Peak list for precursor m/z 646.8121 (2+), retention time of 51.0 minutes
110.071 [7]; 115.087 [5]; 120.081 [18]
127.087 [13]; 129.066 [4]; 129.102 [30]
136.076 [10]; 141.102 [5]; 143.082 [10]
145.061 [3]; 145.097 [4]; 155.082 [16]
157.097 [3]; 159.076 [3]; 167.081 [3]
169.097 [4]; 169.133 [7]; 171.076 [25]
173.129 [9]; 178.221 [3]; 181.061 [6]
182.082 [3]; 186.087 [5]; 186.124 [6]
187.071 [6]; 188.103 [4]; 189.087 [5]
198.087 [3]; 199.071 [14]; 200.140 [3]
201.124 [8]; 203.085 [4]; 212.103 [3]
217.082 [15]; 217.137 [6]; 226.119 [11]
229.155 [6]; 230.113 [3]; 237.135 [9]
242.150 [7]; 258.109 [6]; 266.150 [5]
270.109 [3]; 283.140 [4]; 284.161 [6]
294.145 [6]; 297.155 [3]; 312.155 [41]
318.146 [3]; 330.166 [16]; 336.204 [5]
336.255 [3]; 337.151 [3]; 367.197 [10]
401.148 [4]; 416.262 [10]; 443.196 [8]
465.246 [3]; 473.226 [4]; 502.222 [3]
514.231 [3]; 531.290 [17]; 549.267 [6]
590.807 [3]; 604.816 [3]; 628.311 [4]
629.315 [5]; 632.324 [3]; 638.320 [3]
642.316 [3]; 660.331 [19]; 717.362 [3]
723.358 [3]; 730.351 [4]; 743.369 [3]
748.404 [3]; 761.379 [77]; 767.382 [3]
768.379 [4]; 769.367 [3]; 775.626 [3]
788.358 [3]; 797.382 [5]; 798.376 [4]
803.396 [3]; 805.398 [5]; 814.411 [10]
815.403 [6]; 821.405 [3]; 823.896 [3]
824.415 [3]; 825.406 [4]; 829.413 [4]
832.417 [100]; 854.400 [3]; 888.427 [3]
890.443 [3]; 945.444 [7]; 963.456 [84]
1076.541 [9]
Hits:
  ESIMATEDRQL, 99%
Formula: C52H89N15O21S; Calculated mass: 1291.6078 Da; Error: +1.4 ppm; Explained intensity: 53%; Backbone bonds with an ion: 7 of 10; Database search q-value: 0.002; Protein match: Carbamoyl-phosphate synthase [ammonia], mitochondrial (CPS1, P31327); Residues: 539-549; Protein's organism: Homo sapiens; Precursor neutral mass: 1291.610 Da
Fragment annotation: 173.13 (int(SI-CO)), 189.09 (a2), 199.07 (b2-H2O), 201.12 (int(SI)), 203.09 (int(MA)), 217.08 (b2), 242.15 (y2-H2O), 312.16 (b3-H2O), 330.17 (b3), 416.26 (y3), 443.20 (b4-H2O), 473.23 (y8-H2O++), 502.22 (int(TEDR)), 514.23 (b5-H2O), 531.29 (y4), 642.32 (y5-H2O), 660.33 (y5), 743.37 (y6-H2O), 761.38 (y6), 814.41 (y7-H2O), 832.42 (y7), 945.44 (y8-H2O), 963.46 (y8), 1076.54 (y9)

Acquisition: Sample origin: Homo sapiens. The sample: extract: HLA-I bound peptides (immunoprecipitation). The samples were not digested with a protease. Acquisition details: instrument Orbitrap Fusion Lumos, fragmentation HCD.